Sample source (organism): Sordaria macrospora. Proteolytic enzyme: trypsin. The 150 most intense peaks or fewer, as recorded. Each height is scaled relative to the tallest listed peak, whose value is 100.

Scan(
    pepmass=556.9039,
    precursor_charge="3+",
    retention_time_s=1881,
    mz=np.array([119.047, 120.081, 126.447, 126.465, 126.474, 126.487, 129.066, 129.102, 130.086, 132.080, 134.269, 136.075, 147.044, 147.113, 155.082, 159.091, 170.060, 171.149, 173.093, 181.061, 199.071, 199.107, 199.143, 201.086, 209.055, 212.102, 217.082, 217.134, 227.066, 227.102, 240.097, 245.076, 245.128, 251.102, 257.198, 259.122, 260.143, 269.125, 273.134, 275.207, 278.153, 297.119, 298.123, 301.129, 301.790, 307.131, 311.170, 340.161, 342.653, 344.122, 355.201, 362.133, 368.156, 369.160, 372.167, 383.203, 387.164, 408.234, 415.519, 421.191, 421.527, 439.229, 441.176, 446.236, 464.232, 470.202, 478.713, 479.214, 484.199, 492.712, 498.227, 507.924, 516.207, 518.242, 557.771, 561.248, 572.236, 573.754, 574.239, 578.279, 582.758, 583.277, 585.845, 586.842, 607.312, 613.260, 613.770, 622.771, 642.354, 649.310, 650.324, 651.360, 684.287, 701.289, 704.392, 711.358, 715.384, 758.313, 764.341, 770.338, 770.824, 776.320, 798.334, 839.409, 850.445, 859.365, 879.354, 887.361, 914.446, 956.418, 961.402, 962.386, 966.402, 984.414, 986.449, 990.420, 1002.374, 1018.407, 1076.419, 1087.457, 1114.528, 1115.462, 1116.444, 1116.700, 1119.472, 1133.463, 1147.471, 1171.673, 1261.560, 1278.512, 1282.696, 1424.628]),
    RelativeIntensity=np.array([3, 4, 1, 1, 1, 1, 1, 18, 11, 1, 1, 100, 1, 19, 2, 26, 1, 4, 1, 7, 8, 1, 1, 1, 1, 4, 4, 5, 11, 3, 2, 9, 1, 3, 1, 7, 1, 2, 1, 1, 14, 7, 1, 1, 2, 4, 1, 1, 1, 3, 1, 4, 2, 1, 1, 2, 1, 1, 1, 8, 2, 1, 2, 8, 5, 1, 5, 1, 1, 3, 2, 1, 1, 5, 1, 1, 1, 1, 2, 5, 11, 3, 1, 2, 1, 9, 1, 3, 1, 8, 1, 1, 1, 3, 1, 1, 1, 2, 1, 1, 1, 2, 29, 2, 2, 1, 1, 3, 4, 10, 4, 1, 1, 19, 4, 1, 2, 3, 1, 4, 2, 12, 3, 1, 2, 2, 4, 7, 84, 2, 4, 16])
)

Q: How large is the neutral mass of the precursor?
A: Take the m/z, subtract 1.00728, multiply what remains by 3, and you get 1667.690 Da.

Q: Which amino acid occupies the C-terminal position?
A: That is lysine (K).

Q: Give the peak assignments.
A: 147.11 = y1, 278.15 = y2, 464.23 = y3, 578.28 = y4, 649.31 = y5, 764.34 = y6, 879.35 = y7, 518.24 = y8(2+), 582.76 = y9(2+), 1261.56 = y10, 421.19 = y10(3+), 1424.63 = y11, 770.34 = y12(2+), 245.08 = b2, 129.10 = y1-18, 130.09 = y1-17, 260.14 = y2-18, 561.25 = y4-17, 1147.47 = y9-17, 573.75 = y9-18(2+), 574.24 = y9-17(2+), 622.77 = y10-17(2+), 227.07 = b2-18, 387.16 = b6-17(2+), 887.36 = b7-18, 1002.37 = b8-18, 217.08 = a2, 199.11 = internal PE-28, 227.10 = internal PE, 273.13 = internal NW-28, 301.13 = internal NW, 372.17 = internal ANW, 383.20 = internal PER, 498.23 = internal PERD, 516.21 = internal ERDD, 613.26 = internal PERDD, 136.08 = immonium Y, 159.09 = immonium W, 421.53 = y10(3+) M+1

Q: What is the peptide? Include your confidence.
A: EDYPERDDANWMK [99%]